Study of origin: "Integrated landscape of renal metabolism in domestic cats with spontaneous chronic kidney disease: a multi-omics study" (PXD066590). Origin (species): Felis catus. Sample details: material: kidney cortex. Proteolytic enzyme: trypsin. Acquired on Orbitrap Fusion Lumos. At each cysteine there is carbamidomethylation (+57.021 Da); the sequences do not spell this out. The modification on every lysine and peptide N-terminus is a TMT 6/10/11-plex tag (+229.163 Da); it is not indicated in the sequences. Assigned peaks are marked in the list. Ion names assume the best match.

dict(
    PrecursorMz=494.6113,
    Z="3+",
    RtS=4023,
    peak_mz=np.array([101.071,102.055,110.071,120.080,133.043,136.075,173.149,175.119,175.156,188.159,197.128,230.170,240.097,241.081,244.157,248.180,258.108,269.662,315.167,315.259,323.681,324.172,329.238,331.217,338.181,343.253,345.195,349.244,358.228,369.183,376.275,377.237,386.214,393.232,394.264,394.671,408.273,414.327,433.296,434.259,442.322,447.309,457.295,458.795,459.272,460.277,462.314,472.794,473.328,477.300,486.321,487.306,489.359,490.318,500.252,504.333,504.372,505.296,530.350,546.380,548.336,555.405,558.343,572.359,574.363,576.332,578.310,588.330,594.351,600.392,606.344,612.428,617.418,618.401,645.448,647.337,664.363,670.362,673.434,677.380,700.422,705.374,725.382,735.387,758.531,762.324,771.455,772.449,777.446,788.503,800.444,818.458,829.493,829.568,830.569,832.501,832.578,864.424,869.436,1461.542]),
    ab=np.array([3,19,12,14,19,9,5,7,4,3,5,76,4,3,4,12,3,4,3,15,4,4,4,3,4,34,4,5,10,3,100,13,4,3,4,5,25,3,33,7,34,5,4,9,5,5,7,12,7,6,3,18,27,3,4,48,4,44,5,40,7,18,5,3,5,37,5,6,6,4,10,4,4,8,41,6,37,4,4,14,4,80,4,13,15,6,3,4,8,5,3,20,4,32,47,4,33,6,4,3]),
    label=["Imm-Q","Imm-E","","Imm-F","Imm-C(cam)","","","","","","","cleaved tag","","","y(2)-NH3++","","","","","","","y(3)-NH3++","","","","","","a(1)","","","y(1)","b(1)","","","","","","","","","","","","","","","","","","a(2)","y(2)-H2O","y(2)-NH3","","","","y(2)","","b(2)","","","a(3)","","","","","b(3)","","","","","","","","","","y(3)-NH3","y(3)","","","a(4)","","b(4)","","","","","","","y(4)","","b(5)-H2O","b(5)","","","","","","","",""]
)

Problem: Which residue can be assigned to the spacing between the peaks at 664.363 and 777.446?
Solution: The interval measures 113.083 and matches leucine or isoleucine (L/I), residue mass 113.084.

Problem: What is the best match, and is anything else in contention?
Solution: FQAELCQK, confident, 99%